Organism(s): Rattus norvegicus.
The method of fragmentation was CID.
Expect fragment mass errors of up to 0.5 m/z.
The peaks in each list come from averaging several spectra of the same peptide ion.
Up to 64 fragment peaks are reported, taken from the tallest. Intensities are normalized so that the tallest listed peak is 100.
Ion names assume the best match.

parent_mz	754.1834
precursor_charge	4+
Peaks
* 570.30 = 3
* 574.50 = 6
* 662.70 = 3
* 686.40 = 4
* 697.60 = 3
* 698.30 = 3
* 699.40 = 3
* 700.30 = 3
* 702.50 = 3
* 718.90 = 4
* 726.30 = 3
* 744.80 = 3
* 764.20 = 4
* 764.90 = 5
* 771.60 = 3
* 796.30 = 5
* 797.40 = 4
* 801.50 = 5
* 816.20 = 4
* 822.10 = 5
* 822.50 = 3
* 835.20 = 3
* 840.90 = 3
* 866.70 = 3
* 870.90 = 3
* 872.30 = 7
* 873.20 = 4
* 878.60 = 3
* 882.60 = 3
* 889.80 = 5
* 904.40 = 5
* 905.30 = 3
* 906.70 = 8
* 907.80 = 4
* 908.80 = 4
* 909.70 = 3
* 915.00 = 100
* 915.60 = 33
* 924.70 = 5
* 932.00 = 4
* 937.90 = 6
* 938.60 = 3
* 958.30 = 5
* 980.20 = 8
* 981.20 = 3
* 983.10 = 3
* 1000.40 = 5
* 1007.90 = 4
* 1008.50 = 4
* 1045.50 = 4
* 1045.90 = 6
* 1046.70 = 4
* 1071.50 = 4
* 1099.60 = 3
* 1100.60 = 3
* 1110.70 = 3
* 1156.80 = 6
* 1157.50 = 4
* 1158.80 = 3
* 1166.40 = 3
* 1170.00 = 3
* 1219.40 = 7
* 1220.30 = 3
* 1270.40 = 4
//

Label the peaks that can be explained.
| m/z | ion |
|---|---|
| 702.50 | y7 |
| 801.50 | y8 +V |
| 1099.60 | y11 +VQA |
| 915.00 | y26^3 |
| 570.30 | b6 |
| 796.30 | b8 +LL |

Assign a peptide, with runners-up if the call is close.
SGKPAELLKMFGIDKDAIVQAVKGLVTKG
Posterior probability: 0.99

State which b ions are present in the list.
b6 and b8.

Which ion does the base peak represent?
The ion y26^3 accounts for m/z 915.00: the last 26 residues (PAELLKMFGIDKDAIVQAVKGLVTKG), charge 3+.